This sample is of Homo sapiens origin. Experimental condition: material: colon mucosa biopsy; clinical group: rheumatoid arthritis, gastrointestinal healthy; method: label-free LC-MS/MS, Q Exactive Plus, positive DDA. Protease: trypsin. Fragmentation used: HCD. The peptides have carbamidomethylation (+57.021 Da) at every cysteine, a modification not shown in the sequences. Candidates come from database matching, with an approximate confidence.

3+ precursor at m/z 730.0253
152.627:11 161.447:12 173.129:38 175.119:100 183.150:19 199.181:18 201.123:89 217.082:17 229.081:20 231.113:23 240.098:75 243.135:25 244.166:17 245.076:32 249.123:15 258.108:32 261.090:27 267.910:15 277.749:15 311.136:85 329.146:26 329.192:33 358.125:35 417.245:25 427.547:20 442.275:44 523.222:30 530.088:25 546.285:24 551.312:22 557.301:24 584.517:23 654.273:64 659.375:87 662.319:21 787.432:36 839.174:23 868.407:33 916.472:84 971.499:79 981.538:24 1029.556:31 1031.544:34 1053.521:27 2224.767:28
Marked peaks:
- y1, 175.119
- b2-H2O, 240.098
- b2, 258.108
- b3-H2O, 311.136
- b3, 329.146
- y3, 417.245
- y4, 546.285
- y5, 659.375
- y6, 787.432
- y7, 916.472
- y8, 1029.556
Putative IDs:
1. EQALQEAMEQLEQLELER picked at isotope +1 [fairly confident, 90%]
Modifications: none; Protein match: Switch-associated protein 70 (SWAP70, Q9UH65); Measured neutral mass: 2187.054 Da (M+1 peak); Stretches of unproven order: E1-Q2, L4-Q10, L16-E17